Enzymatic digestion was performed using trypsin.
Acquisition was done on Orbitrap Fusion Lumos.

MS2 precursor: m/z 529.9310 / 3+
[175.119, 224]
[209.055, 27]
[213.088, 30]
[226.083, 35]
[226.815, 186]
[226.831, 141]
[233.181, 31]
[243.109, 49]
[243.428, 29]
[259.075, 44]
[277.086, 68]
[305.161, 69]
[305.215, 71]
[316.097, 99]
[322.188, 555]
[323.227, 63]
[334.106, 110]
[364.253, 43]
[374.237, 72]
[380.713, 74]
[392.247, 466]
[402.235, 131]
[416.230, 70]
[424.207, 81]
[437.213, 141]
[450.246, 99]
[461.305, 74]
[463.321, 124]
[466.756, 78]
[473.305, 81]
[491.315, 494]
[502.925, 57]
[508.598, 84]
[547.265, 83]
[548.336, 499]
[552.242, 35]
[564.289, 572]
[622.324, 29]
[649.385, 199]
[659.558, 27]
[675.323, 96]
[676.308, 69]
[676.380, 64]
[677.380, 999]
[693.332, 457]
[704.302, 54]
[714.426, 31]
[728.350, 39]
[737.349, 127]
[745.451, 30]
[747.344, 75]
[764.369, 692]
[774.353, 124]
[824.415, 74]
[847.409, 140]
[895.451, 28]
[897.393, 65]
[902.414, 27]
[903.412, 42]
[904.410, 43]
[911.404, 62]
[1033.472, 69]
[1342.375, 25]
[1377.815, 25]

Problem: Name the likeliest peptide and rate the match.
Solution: (+304.21)-SVGEM(+15.99)AENQFR - 99%

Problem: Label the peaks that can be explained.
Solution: y1 (175.119), y2 (322.188), y3 (450.246), y4 (564.289), y5 (693.332), y6 (764.369), y7 (911.404), b1 (392.247), b2 (491.315), b3 (548.336), b4 (677.380), b5 (824.415), b6 (895.451), y2-NH3 (305.161), y4-NH3 (547.265), y5-H2O (675.323), y5-NH3 (676.308), y6-NH3 (747.344), y7-CH4SO (847.409), y9-CH4SO (1033.472), b2-H2O (473.305), a1 (364.253), a2 (463.321), a4 (649.385), p-CH4SO^3 (508.598), int. NQ (243.109), int. EM(+15.99)-H2O (259.075), int. EM(+15.99) (277.086), int. GEM(+15.99)-H2O (316.097), int. GEM(+15.99) (334.106), cleaved tag (305.215)

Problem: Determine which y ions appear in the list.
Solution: y1, y2, y3, y4, y5, y6 and y7.

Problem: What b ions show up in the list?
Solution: b1, b2, b3, b4, b5 and b6.

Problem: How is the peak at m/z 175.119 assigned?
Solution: It is y1 at m/z 175.119: the last residue (R), charge 1+.